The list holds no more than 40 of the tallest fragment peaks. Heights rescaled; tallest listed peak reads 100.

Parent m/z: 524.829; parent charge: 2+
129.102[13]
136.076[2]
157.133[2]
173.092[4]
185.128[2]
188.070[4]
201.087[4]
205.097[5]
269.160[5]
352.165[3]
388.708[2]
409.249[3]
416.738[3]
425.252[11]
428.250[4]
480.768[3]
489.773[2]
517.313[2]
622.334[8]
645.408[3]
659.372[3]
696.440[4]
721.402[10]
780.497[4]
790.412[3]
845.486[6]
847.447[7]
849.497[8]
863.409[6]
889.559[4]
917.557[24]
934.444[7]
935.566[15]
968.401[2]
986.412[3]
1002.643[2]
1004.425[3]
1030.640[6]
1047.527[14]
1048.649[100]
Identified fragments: 1048.649: parent+ | 917.557: b8+ | 269.160: y2+ | 889.559: a8+ | 780.497: b7+ | 696.440: y6+
Top hit: [-17.0265]-QLKTKVVHL
ID confidence: 0.90
Chemical formula: C49H85N13O12 | Calculated monoisotopic mass: 1047.6441 Da | Backbone bonds with an ion: 3 of 8 | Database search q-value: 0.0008 | Organism: Homo sapiens | Observed mass: 1047.643 Da
Looks chimeric with: AEKVAKAFW, charge 2, m/z 525.29; its peaks: 201.087: b2+ | 205.097: y1+ | 352.165: y2+ | 428.250: b4+ | 622.334: y5+ | 721.402: y6+ | 845.486: b8+ | 849.497: y7+

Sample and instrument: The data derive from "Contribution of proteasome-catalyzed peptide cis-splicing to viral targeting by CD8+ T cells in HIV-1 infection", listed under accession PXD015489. Sample origin: Homo sapiens. The sample: strain: C8166; material: T cell line cells; treatment: uninfected; extract: HLA class I-bound peptides (W6/32 immunoprecipitation). Digestion enzyme: none used. Measurements were performed with Orbitrap Fusion Lumos as the instrument.